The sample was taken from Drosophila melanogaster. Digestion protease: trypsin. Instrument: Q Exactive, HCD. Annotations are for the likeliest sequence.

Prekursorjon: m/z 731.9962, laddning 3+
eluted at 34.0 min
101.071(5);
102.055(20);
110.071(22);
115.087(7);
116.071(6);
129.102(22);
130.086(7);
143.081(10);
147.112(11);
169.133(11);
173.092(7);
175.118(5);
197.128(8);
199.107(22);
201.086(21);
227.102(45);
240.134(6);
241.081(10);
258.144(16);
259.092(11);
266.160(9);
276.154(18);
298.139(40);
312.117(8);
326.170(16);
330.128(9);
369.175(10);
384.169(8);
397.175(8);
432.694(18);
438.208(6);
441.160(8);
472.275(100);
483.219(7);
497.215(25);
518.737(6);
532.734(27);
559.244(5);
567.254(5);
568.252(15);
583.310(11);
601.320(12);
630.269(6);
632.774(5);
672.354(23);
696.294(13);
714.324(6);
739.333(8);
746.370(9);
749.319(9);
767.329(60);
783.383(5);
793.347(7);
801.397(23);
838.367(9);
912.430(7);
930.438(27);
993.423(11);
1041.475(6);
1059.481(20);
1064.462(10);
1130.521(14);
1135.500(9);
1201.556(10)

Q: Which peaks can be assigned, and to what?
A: 472.275 = y4 | 767.329 = b7 | 227.102 = PE internal | 298.139 = EAP internal | 930.438 = y8 | 532.734 = b10^2 | 497.215 = b9^2 | 672.354 = y6 | 801.397 = y7 | 110.071 = imm H | 129.102 = y1-18 | 199.107 = PE-28 internal | 201.086 = EA internal | 1059.481 = y9 | 102.055 = imm E | 276.154 = y2 | 432.694 = b8^2 | 326.170 = EPV internal | 258.144 = y2-18 | 568.252 = b11^2 | 1130.521 = y10 | 696.294 = b6 | 601.320 = y5 | 147.112 = y1 | 583.310 = y5-18 | 993.423 = b9 | 169.133 = PV-28 internal | 259.092 = EE internal | 1201.556 = y11 | 1064.462 = b10 | 143.081 = AA internal | 241.081 = EE-18 internal | 369.175 = APEA internal | 330.128 = EEA internal | 266.160 = b2 | 1135.500 = b11 | 749.319 = b7-18 | 739.333 = a7 | 384.169 = b7^2 | 197.128 = PV internal | 312.117 = EEA-18 internal | 173.092 = EA-28 internal | 115.087 = AA-28 internal | 130.086 = y1-17 | 912.430 = y8-18 | 714.324 = y13^2 | 438.208 = b4 | 1041.475 = y9-18 | 567.254 = b5 | 783.383 = y7-18 | 632.774 = b12^2 | 559.244 = b11-18^2

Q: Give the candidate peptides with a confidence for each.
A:
1) HKGDEEAPEAAEEEAEPVEK: almost certain

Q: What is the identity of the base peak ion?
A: It is y4 at m/z 472.275: the last 4 residues (PVEK), charge 1+.

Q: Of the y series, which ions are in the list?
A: y1, y2, y4, y5, y6, y7, y8, y9, y10, y11 and y13.

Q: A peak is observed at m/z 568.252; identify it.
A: mz=568.252; ion=b11^2; description=the first 11 residues (HKGDEEAPEAA), charge 2+

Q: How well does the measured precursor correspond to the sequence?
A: m/z calculated: 731.9976. Resulting error: -1.9 ppm.